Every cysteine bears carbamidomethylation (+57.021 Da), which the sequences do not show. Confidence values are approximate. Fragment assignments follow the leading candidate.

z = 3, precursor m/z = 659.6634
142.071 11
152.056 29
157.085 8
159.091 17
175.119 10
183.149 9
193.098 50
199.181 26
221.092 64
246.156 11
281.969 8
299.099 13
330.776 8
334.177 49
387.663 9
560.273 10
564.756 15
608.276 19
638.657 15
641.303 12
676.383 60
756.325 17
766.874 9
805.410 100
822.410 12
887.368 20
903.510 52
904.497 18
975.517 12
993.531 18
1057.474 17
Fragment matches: y1 (175.119); a2 (193.098); b2 (221.092); y2 (246.156); b3 (334.177); y10 2+ (564.756); y11 2+ (608.276); y5 (641.303); y6 (756.325); y15 2+ (822.410); y7 (887.368); y9 (1057.474)
Possible peptides:
#1 GYLILTTSAGIMDHEEAR - 99%
Mods: none
Theoretical neutral mass: 1975.9673 Da
Intensity explained: 41%
Cleavages seen: 10 of 17
Protein: Ribosomal Protein, Small subunit (rps-15a, O17218)
Protein's organism: Caenorhabditis elegans

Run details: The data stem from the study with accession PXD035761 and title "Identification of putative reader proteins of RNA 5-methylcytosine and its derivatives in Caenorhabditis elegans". Sample organism: Caenorhabditis elegans. Conditions of this sample: material: whole worm lysate, RNA bait pulldown; time: gravid adult; medium: NGM plates with E. coli HB101. The digesting enzyme was trypsin. Measurements were performed with Q Exactive as the instrument. Processing: isotope clusters collapsed and converted to charge 1; other peaks left as measured.